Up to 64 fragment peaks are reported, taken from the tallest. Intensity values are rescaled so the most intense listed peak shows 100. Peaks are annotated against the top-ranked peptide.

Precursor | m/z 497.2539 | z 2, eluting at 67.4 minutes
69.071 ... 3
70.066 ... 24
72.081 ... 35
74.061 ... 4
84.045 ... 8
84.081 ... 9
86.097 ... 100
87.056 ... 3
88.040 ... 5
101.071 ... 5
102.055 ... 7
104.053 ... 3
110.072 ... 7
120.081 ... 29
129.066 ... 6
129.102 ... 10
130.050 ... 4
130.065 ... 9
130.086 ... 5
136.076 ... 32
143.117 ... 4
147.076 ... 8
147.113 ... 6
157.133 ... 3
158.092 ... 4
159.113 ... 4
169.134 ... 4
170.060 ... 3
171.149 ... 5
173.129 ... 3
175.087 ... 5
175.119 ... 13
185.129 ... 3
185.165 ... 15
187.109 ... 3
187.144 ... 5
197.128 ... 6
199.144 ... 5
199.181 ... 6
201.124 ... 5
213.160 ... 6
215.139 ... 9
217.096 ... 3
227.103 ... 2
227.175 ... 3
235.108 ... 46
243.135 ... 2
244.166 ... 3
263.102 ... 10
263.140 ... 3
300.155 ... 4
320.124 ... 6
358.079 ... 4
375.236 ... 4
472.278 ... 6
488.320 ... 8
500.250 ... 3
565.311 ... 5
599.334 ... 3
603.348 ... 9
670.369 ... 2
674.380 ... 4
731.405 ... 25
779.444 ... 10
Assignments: 175.119 [y1]; 375.236 [y3]; 488.320 [y4]; 603.348 [y5]; 674.380 [y6]; 731.405 [y7]; 263.102 [b2]; 320.124 [b3]; 158.092 [y1-17]; 88.040 [a1]; 235.108 [a2]; 101.071 [int GA-28]; 129.066 [int GA]; 173.129 [int IS-28]; 201.124 [int IS]; 300.155 [int ADI]; 86.097 [imm(L/I)]; 120.081 [imm(F)]
Interpretation: DFGADISLR (99%)
PTMs: none
Mass error: +0.5 ppm
Share of listed intensity explained: 48%

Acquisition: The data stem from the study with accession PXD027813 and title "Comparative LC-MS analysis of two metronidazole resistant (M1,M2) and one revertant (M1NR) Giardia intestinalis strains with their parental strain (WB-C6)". The sample under study is from Giardia lamblia ATCC 50803. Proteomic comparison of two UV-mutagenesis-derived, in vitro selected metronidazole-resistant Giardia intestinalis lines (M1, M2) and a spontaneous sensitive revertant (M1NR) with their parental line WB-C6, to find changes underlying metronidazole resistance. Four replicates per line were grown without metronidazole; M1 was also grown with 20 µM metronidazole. Recorded for this sample: material: trophozoite cells; medium: TYI-S-33; strain: WB-C6; genotype: parental, metronidazole sensitive. Peptides were produced with trypsin as the protease. The instrument in this experiment was Q Exactive Plus; ions were fragmented by HCD.